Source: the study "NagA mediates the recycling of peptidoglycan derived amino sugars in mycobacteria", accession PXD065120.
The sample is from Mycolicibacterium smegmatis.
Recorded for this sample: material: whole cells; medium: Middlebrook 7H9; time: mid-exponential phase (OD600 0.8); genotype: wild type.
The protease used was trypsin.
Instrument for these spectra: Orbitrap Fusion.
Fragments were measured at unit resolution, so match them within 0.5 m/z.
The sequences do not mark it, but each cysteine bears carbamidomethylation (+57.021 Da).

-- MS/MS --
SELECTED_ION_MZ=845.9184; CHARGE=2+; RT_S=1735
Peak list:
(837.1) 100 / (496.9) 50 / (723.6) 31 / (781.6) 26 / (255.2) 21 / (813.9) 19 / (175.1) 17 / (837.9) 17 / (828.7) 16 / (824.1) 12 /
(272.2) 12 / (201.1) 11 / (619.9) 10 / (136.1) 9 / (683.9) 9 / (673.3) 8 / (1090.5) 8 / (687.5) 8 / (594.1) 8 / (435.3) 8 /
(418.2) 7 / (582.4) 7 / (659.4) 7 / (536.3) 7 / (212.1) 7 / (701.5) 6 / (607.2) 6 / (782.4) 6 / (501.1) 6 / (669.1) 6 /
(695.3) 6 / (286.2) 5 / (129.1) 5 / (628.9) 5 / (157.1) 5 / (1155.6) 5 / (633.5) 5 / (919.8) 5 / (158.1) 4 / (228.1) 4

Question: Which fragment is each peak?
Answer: 175.1 -> y1 +R; 272.2 -> y2 +P; 435.3 -> y3 +Y; 536.3 -> y4 +T; 673.3 -> y5 +H; 496.9 -> y7^2 +RY; 781.6 -> y13^2; 286.2 -> b3 +EVG; 1155.6 -> b10; 628.9 -> b11^2 +T; 157.1 -> y1-H2O; 255.2 -> y2-NH3; 418.2 -> y3-NH3; 1090.5 -> y8-NH3; 212.1 -> b2-NH3; 619.9 -> b11-H2O^2; 201.1 -> a2; 837.1 -> precursor-H2O^2; 136.1 -> Imm-Y

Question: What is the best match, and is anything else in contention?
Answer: EVGANIDRYHTYPR
P(correct): 99%

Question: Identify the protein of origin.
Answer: L-glutamate gamma-semialdehyde dehydrogenase (rocA, I7GET1), residues 276 to 289.

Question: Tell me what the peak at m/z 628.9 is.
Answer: The peak at m/z 628.9 is assigned to b11^2, which represents the first 11 residues (EVGANIDRYHT), charge 2+.